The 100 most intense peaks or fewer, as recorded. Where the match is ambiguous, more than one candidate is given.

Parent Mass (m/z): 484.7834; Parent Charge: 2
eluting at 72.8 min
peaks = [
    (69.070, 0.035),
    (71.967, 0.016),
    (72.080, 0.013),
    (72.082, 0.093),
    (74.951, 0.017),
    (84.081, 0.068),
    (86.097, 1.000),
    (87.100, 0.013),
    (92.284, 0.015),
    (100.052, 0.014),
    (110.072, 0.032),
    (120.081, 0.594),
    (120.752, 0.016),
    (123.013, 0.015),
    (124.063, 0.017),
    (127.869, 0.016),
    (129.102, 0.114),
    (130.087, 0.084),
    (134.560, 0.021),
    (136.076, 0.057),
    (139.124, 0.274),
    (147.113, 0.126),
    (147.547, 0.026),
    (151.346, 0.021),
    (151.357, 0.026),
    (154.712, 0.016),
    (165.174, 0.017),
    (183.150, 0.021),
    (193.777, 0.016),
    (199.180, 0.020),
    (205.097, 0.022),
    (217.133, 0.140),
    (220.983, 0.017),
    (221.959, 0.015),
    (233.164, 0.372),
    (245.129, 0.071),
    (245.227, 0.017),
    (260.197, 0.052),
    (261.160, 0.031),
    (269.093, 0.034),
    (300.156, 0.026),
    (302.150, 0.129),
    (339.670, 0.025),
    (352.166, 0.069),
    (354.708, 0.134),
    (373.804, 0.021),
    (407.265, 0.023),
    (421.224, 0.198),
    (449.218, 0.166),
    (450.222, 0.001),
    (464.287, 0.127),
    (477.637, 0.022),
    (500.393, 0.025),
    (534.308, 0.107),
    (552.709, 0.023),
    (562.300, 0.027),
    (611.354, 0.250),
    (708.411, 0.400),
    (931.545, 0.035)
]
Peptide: IFPFGFLK
P(correct): 0.99
Modifications: none | Monoisotopic mass: 967.5531 Da | Error: -0.9 ppm | Backbone bonds with an ion: 6 of 7 | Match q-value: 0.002 | Observed mass: 967.552 Da
Annotation: 147.113: y1+ +K | 260.197: y2+ +L | 407.265: y3+ +F | 464.287: y4+ +G | 611.354: y5+ +F | 708.411: y6+ +P | 354.708: y6++ | 261.160: b2+ +IF | 562.300: b5+ +PFG | 129.102: y1-H2O+ | 130.087: y1-NH3+ | 233.164: a2+ | 534.308: a5+ | 205.097: internal-FG | 217.133: internal-FP-CO | 245.129: internal-FP | 302.150: internal-PFG | 352.166: internal-FGF | 449.218: internal-FPFG | 84.081: immonium K-NH3 | 86.097: immonium L/I | 120.081: immonium F | 87.100: immonium L/I 13C | 450.222: internal-FPFG 13C

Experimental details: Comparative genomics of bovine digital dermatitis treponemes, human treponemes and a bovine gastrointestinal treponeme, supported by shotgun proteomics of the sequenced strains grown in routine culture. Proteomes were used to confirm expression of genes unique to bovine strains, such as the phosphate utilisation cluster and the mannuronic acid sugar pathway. The protease here was trypsin. Run on Q Exactive.